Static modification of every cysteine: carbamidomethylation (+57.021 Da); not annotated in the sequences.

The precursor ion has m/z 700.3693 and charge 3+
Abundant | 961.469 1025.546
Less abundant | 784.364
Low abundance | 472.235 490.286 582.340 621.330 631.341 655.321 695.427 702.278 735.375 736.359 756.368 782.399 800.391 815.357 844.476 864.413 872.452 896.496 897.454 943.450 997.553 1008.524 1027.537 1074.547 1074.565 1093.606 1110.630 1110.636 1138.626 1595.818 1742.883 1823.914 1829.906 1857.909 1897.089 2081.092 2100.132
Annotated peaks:
y4: 490.286
y5: 621.330
y6: 735.375
y7: 864.413
y8: 961.469
y9: 1074.547
y16: 1857.909
b5: 582.340
b6: 695.427
b8: 896.496
b9: 1025.546
b10: 1138.626
y8-H2O: 943.450
y8-H2O 2+: 472.235
b9-NH3: 1008.524
a9: 997.553
a10: 1110.630
internal PWGISN: 655.321
internal PENMTE: 702.278
Leading candidate: IKPWGISNELPENMTEIK, probability 99%
Chemical formula: C94H151N23O29S
Calculated monoisotopic mass: 2098.0769 Da
Mass error: +4.4 ppm
Intensity explained: 79%
Bond coverage: 10 of 17
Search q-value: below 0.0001
Precursor neutral mass: 2098.086 Da

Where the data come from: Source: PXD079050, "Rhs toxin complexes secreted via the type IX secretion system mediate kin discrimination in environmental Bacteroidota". This one is from Chryseobacterium nematophagum. The protein sample was treated with trypsin for digestion. The instrument was timsTOF HT.